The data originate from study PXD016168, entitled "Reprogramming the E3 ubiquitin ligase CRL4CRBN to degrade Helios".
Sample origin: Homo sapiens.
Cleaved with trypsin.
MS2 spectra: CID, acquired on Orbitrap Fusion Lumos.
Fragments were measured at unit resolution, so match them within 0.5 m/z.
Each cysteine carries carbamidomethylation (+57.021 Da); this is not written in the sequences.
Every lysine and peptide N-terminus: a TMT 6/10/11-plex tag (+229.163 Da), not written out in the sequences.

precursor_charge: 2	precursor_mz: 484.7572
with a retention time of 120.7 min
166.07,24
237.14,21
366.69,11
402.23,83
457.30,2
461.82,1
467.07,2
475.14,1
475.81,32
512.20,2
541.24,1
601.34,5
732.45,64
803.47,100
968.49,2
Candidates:
1) LNSGMAF, very high
Modifications: only the fixed ones | Calculated mass: 967.5000 Da | Share of listed intensity explained: 71%
What each peak is:
803.47,b6
732.45,b5
475.81,prec-H2O^2
166.07,y1
237.14,y2
601.34,b4
457.30,b2
512.20,y5